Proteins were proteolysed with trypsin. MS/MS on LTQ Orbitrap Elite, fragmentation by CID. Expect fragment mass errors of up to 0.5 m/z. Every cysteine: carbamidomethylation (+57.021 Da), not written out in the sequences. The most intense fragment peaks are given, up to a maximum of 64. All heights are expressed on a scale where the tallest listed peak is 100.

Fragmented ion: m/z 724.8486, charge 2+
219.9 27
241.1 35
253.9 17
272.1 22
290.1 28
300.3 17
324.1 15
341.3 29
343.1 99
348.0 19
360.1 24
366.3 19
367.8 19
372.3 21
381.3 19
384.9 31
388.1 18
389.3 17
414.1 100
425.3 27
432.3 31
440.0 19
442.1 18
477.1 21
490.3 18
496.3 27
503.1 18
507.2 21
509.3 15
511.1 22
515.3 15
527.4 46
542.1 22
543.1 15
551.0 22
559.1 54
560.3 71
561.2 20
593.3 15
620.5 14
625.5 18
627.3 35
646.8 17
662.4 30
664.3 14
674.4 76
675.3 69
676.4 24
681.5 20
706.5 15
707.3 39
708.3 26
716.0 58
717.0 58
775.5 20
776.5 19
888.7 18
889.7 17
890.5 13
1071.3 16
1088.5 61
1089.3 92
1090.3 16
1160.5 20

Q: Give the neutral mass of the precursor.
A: The expression (m/z − 1.00728) × 2 evaluates to 1447.683 Da.

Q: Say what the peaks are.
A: 360.1 y3 +GQR; 559.1 y5 +KA; 674.4 y6 +D; 775.5 y7 +T; 888.7 y8 +I; 509.3 y9++ +E; 1088.5 y10 +A; 290.1 b2 +EC; 432.3 b4 +AA; 1089.3 b10; 272.1 b2-H2O; 343.1 b3-H2O; 414.1 b4-H2O; 716.0 prec-H2O++; 1090.3 b10 13C

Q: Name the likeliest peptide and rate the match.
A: ECAAEITDKAGQR (firm)